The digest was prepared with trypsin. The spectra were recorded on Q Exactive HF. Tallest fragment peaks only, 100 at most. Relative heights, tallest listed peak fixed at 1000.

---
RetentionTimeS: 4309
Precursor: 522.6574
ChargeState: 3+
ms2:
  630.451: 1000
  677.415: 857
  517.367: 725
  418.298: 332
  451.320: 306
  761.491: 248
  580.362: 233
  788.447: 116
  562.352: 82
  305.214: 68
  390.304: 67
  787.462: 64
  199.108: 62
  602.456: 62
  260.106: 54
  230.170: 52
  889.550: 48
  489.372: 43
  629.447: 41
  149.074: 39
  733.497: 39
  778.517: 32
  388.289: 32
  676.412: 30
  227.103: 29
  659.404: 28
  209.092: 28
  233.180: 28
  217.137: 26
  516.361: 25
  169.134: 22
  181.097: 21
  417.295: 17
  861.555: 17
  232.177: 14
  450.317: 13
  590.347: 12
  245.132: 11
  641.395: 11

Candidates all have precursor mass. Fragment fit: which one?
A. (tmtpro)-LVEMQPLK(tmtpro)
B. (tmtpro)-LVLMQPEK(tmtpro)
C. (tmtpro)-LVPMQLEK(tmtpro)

Chosen: B ((tmtpro)-LVLMQPEK(tmtpro)). Series b and y, matched ions: 3 for A, 8 for B and 4 for C.

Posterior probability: 99%
Marked peaks: 199.108 is internal PE-CO; 209.092 is internal PE-H2O; 217.137 is internal LM-CO; 227.103 is internal PE; 245.132 is internal LM; 260.106 is internal MQ; 305.214 is cleaved tag; 390.304 is a1; 418.298 is b1; 451.320 is y1; 489.372 is a2; 517.367 is b2; 562.352 is y2-H2O; 580.362 is y2; 602.456 is a3; 630.451 is b3; 659.404 is y3-H2O; 677.415 is y3; 733.497 is a4; 761.491 is b4; 787.462 is y4-H2O; 788.447 is y4-NH3; 861.555 is a5; 889.550 is b5